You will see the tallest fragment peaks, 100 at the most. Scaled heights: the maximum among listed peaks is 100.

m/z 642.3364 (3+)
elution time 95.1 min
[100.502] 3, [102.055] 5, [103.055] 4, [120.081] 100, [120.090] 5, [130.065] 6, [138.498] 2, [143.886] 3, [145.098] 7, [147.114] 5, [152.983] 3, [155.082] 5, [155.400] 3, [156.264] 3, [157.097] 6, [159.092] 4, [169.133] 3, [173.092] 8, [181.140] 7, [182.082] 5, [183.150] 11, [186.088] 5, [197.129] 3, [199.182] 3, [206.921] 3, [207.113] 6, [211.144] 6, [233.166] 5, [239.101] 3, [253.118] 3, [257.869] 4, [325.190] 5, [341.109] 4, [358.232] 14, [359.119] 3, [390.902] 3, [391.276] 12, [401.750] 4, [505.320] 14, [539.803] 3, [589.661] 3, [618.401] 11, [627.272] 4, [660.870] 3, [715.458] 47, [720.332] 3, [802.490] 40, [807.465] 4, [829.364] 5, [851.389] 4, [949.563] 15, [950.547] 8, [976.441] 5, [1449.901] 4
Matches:
  ATENDIANFFSPLNPIR[+6.0201] [99%]
Explained intensity: 73%
Bond coverage: 9 of 16
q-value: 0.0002
Source protein: Heterogeneous nuclear ribonucleoprotein H3 (HNRNPH3, P31942)
Order taken from the database: A1-T2, E3-N8, P15-I16
Marked peaks:
m/z 181.140: y1
m/z 391.276: y3
m/z 505.320: y4
m/z 618.401: y5
m/z 715.458: y6
m/z 358.232: y6++
m/z 802.490: y7
m/z 401.750: y7++
m/z 949.563: y8
m/z 173.092: b2
m/z 829.364: b8
m/z 976.441: b9
m/z 155.082: b2-H2O
m/z 145.098: a2
m/z 183.150: internal PL-CO
m/z 186.088: internal AN
m/z 211.144: internal PL
m/z 325.190: internal PLN
m/z 341.109: internal END-H2O
m/z 359.119: internal END
m/z 102.055: imm E
m/z 120.081: imm F

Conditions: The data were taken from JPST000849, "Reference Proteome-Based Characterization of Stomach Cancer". Derived from Homo sapiens. Sample conditions: strain: SNU-16; material: cells; health: stomach cancer; fraction: fraction 6. Protein digestion was performed with trypsin. The fragmentation method was HCD, and the measurements were made on Q Exactive.